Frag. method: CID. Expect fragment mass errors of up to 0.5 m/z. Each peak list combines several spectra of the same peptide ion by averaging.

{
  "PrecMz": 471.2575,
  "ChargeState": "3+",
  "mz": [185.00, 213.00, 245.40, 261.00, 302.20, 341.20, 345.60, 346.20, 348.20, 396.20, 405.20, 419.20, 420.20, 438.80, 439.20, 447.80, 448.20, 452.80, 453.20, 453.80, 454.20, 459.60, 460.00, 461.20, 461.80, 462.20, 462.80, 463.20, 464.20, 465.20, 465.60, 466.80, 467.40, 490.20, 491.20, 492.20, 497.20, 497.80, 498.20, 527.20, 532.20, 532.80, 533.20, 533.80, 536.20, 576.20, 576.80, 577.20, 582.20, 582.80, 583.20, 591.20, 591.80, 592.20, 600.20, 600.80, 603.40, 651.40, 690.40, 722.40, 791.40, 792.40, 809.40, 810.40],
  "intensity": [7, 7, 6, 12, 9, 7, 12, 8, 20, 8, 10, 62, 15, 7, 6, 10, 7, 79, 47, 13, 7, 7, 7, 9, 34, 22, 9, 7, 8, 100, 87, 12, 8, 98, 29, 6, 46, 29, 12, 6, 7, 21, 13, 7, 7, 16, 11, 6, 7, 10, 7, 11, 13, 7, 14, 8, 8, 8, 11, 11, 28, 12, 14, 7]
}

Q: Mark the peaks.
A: {"y3": 261.00, "y4": 348.20, "y5": 419.20, "y6": 490.20, "y7": 603.40, "y7^2": 302.20, "y8": 690.40, "y8^2": 345.60, "y11^2": 536.20, "y12^2": 600.20, "b2": 213.00, "b3": 341.20, "b5": 651.40, "b6": 722.40, "b7": 809.40, "b7^2": 405.20, "b8^2": 461.80, "b9^2": 497.20, "b10^2": 532.80, "b11^2": 576.20, "b7-H2O": 791.40, "b7-H2O^2": 396.20, "b8-H2O^2": 452.80, "parent-H2O^3": 465.20, "y5+i": 420.20, "y6+i": 491.20, "b7-H2O+i": 792.40, "b7+i": 810.40}

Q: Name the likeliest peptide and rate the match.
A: VIQYFASIAASGGK (99%)

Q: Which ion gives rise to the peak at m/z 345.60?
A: m/z 345.60 is identified as y8^2, representing the last 8 residues (SIAASGGK), charge 2+.

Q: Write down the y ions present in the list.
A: y3, y4, y5, y6, y7, y8, y11 and y12.